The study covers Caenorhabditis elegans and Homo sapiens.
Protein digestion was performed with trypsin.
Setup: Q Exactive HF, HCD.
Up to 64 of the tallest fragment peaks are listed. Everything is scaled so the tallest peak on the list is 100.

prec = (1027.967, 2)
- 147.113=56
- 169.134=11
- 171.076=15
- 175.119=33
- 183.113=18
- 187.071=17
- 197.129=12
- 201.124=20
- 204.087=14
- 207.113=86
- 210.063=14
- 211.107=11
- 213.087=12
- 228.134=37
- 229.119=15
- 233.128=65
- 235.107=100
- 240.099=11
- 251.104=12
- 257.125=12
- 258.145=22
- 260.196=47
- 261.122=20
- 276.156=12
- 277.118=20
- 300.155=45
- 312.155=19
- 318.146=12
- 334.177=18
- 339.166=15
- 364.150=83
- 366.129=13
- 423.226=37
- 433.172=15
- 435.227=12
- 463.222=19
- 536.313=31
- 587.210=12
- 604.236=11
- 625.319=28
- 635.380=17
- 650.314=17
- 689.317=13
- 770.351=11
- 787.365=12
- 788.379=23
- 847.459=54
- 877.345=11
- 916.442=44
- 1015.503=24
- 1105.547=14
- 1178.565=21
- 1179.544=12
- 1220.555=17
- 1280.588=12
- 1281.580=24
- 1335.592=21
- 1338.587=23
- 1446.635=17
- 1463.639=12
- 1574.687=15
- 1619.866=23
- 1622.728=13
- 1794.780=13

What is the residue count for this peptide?
Residue count: 18.

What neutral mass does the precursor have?
It comes to 2053.919 Da, via (m/z − 1.00728) × 2.

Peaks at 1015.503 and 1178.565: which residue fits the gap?
A gap of 163.062 fits tyrosine (Y), residue mass 163.063.

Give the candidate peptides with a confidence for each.
PYGDGNLC[Carbamidomethyl]YVGAYSYDLK (prob. 0.99)

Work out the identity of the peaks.
| m/z | ion |
|---|---|
| 233.128 | a2 |
| 147.113 | y1 |
| 260.196 | y2 |
| 916.442 | y8 |
| 228.134 | int(VGA) |
| 625.319 | y5 |
| 1015.503 | y9 |
| 1338.587 | y11 |
| 788.379 | y6 |
| 1178.565 | y10 |
| 261.122 | b2 |
| 433.172 | b4 |
| 366.129 | int(SYD) |
| 1794.780 | y16 |
| 1622.728 | y14 |
| 318.146 | b3 |
| 587.210 | b6-NH3 |
| 604.236 | b6 |
| 877.345 | b8 |

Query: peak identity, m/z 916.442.
It is y8 at m/z 916.442: the last 8 residues (GAYSYDLK), charge 1+.

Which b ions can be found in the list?
b2, b3, b4, b6 and b8.

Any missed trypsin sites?
No missed sites.

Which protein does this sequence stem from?
ET module (gfi-1, Q94246, Caenorhabditis elegans), residues 898 to 915; number of other genes with the same peptide: 1.